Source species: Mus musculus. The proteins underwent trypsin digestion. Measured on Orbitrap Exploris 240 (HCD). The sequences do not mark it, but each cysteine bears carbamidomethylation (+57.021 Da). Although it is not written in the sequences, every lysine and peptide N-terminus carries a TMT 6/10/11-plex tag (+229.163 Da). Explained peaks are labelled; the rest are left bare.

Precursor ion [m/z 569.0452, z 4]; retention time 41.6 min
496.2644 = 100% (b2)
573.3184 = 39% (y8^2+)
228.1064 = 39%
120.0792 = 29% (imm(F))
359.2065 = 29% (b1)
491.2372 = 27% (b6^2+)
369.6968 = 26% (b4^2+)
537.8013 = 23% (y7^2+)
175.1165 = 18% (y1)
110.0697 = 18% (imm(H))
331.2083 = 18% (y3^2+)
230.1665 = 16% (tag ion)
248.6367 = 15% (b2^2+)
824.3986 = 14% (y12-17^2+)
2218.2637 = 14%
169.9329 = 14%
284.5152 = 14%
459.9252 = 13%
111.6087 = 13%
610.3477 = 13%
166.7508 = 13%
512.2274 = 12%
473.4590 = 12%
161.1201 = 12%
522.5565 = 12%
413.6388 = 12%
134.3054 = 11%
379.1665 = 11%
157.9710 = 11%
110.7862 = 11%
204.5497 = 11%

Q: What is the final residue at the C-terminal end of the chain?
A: Arginine [R].

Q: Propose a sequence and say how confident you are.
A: EHLEENFAIQGDKER - 0.99

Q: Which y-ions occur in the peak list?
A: y1, y3, y7 and y8.

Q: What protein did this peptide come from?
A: PH and SEC7 domain-containing protein 3 (Psd3, Q2PFD7), residues 385 to 399.